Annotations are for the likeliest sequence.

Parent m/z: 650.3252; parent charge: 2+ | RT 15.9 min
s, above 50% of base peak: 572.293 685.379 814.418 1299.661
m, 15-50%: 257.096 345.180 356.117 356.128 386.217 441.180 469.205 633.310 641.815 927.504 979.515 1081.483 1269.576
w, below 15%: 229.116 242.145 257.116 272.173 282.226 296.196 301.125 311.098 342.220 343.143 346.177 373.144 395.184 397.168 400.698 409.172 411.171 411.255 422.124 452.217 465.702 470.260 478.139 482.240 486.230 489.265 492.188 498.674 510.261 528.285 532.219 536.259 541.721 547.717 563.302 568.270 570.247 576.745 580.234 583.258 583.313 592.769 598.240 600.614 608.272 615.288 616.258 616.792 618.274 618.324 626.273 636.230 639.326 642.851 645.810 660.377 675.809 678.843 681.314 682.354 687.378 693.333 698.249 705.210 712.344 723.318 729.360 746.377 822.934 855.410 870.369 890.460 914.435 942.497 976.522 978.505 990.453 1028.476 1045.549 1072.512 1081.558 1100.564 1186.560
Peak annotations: {"y2": 272.173, "b4-NH3": 356.117, "b4": 373.144, "y3": 386.217, "b5-NH3": 469.205, "internal-NIEI": 470.260, "b5": 486.230, "y4": 572.293, "b6-NH3": 598.240, "precursor-NH3²⁺": 641.815, "y5": 685.379, "y6": 814.418, "b8": 914.435, "y7": 927.504, "b9": 1028.476}
Call: SNGNIEIWNPR
P(correct): 0.99
Modifications: none
Theoretical neutral mass: 1298.6367 Da
Precursor mass error: -0.7 ppm
Bond coverage: 6 of 10
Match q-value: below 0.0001
From protein: U3 small nucleolar RNA-associated protein 4 (UTP4, Q06679)
Location: 72-82
Organism: Saccharomyces cerevisiae
Neutral mass: 1298.636 Da

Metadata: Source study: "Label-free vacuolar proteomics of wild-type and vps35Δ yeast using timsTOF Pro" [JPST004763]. The sample under study is from Saccharomyces cerevisiae. The sample: strain: BY4741; material: isolated vacuoles; genotype: vps35 deletion; time: stationary phase. The digesting enzyme was trypsin. Note that the instrument was timsTOF Pro.